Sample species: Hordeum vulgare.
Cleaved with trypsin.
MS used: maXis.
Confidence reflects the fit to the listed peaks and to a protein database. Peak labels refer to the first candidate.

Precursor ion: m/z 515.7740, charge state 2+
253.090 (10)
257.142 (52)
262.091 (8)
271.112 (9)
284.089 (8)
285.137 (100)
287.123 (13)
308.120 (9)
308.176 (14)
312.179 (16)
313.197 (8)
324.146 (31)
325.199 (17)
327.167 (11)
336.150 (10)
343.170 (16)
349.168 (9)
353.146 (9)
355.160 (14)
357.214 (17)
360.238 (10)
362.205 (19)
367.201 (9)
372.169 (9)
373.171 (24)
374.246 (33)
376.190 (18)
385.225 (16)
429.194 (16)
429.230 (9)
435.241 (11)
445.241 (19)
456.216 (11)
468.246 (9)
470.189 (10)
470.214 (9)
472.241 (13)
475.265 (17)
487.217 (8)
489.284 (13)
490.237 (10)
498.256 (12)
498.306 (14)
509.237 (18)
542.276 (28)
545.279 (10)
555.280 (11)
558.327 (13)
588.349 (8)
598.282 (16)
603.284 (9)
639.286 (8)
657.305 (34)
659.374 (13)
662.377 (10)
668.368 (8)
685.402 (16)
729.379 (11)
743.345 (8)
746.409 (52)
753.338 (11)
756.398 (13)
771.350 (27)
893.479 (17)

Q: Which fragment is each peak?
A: 374.246 y3 +NLK; 659.374 y6 +GLD; 746.409 y7 +S; 893.479 y8 +F; 285.137 b2 +HF; 372.169 b3 +S; 429.194 b4 +G; 542.276 b5 +L; 657.305 b6 +D; 771.350 b7 +N; 357.214 y3-NH3; 472.241 y4-NH3; 729.379 y7-NH3; 753.338 b7-H2O; 257.142 a2

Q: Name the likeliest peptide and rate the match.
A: {"HFSGLDNLK": "99%"}